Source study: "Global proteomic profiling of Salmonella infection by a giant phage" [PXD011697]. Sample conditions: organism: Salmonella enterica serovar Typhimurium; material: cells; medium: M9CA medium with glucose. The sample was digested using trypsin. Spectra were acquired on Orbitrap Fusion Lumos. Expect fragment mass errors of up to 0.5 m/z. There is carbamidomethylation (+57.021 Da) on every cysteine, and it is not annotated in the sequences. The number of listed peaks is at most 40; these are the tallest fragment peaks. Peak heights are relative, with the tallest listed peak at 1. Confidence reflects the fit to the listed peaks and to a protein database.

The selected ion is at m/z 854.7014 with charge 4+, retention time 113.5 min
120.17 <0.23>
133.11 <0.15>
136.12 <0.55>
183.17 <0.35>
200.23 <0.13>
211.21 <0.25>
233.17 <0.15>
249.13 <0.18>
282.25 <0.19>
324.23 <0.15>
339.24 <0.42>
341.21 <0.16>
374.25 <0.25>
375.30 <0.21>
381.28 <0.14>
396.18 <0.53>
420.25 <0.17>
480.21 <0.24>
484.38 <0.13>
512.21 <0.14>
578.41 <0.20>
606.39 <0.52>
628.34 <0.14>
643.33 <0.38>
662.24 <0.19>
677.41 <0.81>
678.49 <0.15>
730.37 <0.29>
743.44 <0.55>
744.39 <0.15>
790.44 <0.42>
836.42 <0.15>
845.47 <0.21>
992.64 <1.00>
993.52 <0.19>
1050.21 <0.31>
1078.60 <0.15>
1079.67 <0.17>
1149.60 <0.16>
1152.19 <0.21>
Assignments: {"y3": 420.25, "y6": 743.44, "y10": 1149.60, "y18++": 992.64, "y18+++": 662.24, "y19++": 1050.21, "y21++": 1152.19, "b2": 211.21, "b3": 339.24, "b4": 396.18, "b6": 606.39, "b7": 677.41, "b8": 790.44, "y5-H2O": 628.34, "a2": 183.17, "a6": 578.41, "Imm-F": 120.17, "Imm-Y": 136.12, "b7 isotope": 678.49, "y6 isotope": 744.39}
Assignment: (+26)-LAQGPIALYCGFDPTADSLHLGHLVPLLCLK 40%; else other 60%
Precursor neutral mass: 3414.776 Da